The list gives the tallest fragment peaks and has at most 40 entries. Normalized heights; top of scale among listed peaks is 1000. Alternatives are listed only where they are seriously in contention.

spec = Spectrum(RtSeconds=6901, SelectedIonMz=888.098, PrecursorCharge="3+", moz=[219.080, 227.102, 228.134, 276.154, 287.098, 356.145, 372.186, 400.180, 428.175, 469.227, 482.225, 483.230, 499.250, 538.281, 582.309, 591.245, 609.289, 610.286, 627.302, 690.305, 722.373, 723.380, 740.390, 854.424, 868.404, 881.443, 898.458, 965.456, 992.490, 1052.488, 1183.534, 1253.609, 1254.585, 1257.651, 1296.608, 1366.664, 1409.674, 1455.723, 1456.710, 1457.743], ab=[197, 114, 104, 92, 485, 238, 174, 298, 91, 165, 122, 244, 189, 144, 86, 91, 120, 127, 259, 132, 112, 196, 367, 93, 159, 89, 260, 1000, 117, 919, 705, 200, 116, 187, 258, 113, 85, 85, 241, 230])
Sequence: DGNIVQIGTPEEILMSPSNEYVEK - 99%
Modified residues: none; Intensity explained: 85%; Bonds covered: 14 of 23; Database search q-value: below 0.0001; Neutral mass: 2661.272 Da
Ion assignments:
internal MS	219.080
internal PE	227.102
internal NI	228.134
y2+	276.154
b3+	287.098
internal PEE	356.145
a4+	372.186
b4+	400.180
internal PSNE	428.175
internal PEEI	469.227
b5-NH3+	482.225
y8++	483.230
b5+	499.250
y4+	538.281
internal PEEIL	582.309
b6-H2O+	609.289
b6-NH3+	610.286
b6+	627.302
internal PSNEYV	690.305
b7-H2O+	722.373
b7+	740.390
y7+	868.404
b9-NH3+	881.443
b9+	898.458
y8+	965.456
y9+	1052.488
y10+	1183.534
b12+	1253.609
y11+	1296.608
b13+	1366.664
y12+	1409.674

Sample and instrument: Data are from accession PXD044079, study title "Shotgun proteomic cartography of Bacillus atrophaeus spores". The sample comes from Bacillus atrophaeus ATCC 9372. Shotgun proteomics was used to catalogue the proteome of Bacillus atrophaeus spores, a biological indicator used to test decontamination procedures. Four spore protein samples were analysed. Recorded for this sample: strain: ATCC 9372; material: spores; extract: SDS-PAGE single band, trypsin digest. Digested with trypsin. The spectra were recorded on Q Exactive HF.